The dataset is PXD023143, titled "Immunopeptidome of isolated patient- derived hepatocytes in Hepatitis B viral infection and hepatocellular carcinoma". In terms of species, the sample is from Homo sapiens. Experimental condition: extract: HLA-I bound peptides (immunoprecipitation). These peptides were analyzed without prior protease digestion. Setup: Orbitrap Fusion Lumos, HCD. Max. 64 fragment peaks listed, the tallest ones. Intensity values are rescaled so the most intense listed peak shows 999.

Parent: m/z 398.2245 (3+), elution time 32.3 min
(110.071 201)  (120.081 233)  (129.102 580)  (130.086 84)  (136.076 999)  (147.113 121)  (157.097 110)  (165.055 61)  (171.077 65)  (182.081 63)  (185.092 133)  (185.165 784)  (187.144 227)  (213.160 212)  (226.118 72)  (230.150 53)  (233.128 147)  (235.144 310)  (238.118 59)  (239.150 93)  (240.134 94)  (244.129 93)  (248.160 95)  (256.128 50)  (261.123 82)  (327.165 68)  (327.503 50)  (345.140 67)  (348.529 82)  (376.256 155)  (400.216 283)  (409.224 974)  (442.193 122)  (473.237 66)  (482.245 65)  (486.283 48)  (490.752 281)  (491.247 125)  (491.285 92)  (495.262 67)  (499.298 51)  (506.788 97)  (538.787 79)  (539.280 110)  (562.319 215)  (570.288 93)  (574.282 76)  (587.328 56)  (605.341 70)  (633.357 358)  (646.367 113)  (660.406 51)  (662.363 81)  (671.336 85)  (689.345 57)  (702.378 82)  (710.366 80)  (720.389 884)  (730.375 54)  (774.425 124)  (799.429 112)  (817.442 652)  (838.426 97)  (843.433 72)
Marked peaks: 147.11 = y1 +K, 248.16 = y2 +T, 376.26 = y3 +K, 491.29 = y4 +D, 562.32 = y5 +A, 633.36 = y6 +A, 720.39 = y7 +S, 817.44 = y8 +P, 409.22 = y8^2, 490.75 = y9^2 +Y, 213.16 = b2 +IV, 702.38 = b7, 129.10 = y1-H2O, 130.09 = y1-NH3, 230.15 = y2-H2O, 799.43 = y8-H2O, 400.22 = y8-H2O^2, 482.25 = y9-NH3^2, 185.17 = a2, 157.10 = internal PS-CO, 185.09 = internal PS, 233.13 = internal YP-CO, 238.12 = internal PSA-H2O, 244.13 = internal DK, 256.13 = internal PSA, 261.12 = internal YP, 327.17 = internal PSAA, 345.14 = internal SAAD, 442.19 = internal PSAAD, 570.29 = internal PSAADK, 136.08 = Y immonium
Matches:
#1 IVYPSAADKTK | 99%
Modified residues: none; Calculated monoisotopic mass: 1191.6499 Da; Precursor error: +1.4 ppm; Intensity explained: 72%; Bonds covered: 9 of 10; Source protein: APOBEC1 complementation factor (A1CF, Q9NQ94); Protein's organism: Homo sapiens; Measured neutral mass: 1191.652 Da; Residues whose order the peaks leave open: I1-V2